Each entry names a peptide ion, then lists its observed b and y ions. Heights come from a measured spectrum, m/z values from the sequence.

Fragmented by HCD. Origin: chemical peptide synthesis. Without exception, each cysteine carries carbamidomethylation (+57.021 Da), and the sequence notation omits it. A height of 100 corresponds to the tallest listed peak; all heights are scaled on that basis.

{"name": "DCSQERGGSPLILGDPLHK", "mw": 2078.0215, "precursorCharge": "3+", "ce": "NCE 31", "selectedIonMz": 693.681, "msms": [[147.113,8,"y1"],[247.658,1,"y4²⁺"],[276.065,16,"b2"],[284.172,30,"y2"],[363.097,1,"b3"],[390.224,11,"y7²⁺"],[397.256,3,"y3"],[446.766,3,"y8²⁺"],[489.191,12,"b9²⁺"],[494.309,94,"y4"],[537.717,37,"b10²⁺"],[551.835,8,"y10²⁺"],[594.259,34,"b11²⁺"],[609.336,10,"y5"],[650.801,9,"b12²⁺"],[666.357,100,"y6"],[707.343,1,"b13²⁺"],[776.299,3,"b6"],[779.441,89,"y7"],[794.944,3,"y15²⁺"],[858.973,3,"y16²⁺"],[890.342,5,"b8"],[892.525,42,"y8"],[902.489,17,"y17²⁺"],[977.374,54,"b9"],[1005.609,6,"y9"],[1102.662,4,"y10"],[1187.511,61,"b11"],[1300.595,17,"b12"]]}

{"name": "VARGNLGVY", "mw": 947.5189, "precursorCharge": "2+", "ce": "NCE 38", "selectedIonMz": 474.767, "msms": [[182.081,45,"y1"],[281.150,4,"y2"],[327.214,5,"b3"],[384.235,1,"b4"],[498.278,15,"b5"],[611.362,6,"b6"],[668.384,100,"b7"],[767.452,15,"b8"]]}

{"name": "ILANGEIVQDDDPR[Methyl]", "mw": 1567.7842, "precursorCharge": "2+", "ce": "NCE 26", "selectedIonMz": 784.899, "msms": [[189.135,2,"y1"],[227.175,24,"b2"],[286.187,100,"y2"],[298.213,5,"b3"],[412.255,3,"b4"],[598.320,14,"b6"],[631.268,11,"y5"],[671.815,11,"y12²⁺"],[711.404,9,"b7"],[728.357,3,"y13²⁺"],[759.327,30,"y6"],[810.472,4,"b8"],[858.395,45,"y7"],[971.479,23,"y8"],[1100.522,8,"y9"],[1157.543,21,"y10"],[1271.586,15,"y11"],[1283.611,13,"b12"],[1342.623,16,"y12"]]}

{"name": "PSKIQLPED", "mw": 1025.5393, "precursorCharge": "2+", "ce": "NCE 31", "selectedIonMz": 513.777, "msms": [[134.045,5,"y1"],[185.092,5,"b2"],[263.087,6,"y2"],[313.187,15,"b3"],[334.211,3,"b6²⁺"],[360.140,100,"y3"],[382.737,12,"b7²⁺"],[426.271,11,"b4"],[447.258,22,"b8²⁺"],[473.224,14,"y4"],[554.330,15,"b5"],[601.283,1,"y5"],[667.414,42,"b6"],[764.466,2,"b7"],[842.462,7,"y7"],[893.509,2,"b8"],[929.494,10,"y8"]]}

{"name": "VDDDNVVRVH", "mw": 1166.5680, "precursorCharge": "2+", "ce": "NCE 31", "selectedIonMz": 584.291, "msms": [[156.077,100,"y1"],[215.103,22,"b2"],[255.145,12,"y2"],[330.130,9,"b3"],[362.217,7,"y6²⁺"],[411.246,28,"y3"],[419.730,5,"y7²⁺"],[445.157,9,"b4"],[457.222,5,"b8²⁺"],[477.244,29,"y8²⁺"],[510.315,64,"y4"],[534.757,34,"y9²⁺"],[559.199,16,"b5"],[609.383,21,"y5"],[658.268,6,"b6"],[723.426,26,"y6"],[838.453,14,"y7"],[913.437,18,"b8"],[953.480,31,"y8"],[1012.506,20,"b9"],[1068.507,27,"y9"]]}

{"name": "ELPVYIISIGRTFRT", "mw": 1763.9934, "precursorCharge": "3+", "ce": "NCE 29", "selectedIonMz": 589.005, "msms": [[243.134,6,"b2"],[469.264,4,"y8²⁺"],[525.806,18,"y9²⁺"],[582.348,24,"y10²⁺"],[663.880,100,"y11²⁺"],[713.414,26,"y12²⁺"],[761.941,92,"y13²⁺"]]}

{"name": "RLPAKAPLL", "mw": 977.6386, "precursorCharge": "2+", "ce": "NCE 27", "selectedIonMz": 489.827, "msms": [[132.102,10,"y1"],[245.186,18,"y2"],[270.192,8,"b2"],[319.211,5,"b6²⁺"],[342.239,73,"y3"],[367.737,34,"b7²⁺"],[413.276,15,"y4"],[424.279,70,"b8²⁺"],[438.282,7,"b4"],[541.371,2,"y5"],[566.377,38,"b5"],[637.414,100,"b6"],[709.461,4,"y7"],[822.545,2,"y8"]]}

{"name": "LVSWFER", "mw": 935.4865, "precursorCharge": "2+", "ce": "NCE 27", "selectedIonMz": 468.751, "msms": [[175.119,3,"y1"],[213.160,18,"b2"],[300.192,2,"b3"],[304.162,1,"y2"],[362.674,1,"y5²⁺"],[451.230,9,"y3"],[637.309,8,"y4"],[724.341,100,"y5"],[823.410,10,"y6"]]}

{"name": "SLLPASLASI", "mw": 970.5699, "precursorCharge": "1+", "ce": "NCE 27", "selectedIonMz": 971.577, "msms": [[201.123,8,"b2"],[219.134,2,"y2"],[290.171,2,"y3"],[314.207,9,"b3"],[403.255,1,"y4"],[411.260,4,"b4"],[482.297,9,"b5"],[490.287,4,"y5"],[569.329,18,"b6"],[658.377,100,"y7"],[682.413,18,"b7"],[753.451,22,"b8"],[771.461,17,"y8"],[840.483,10,"b9"]]}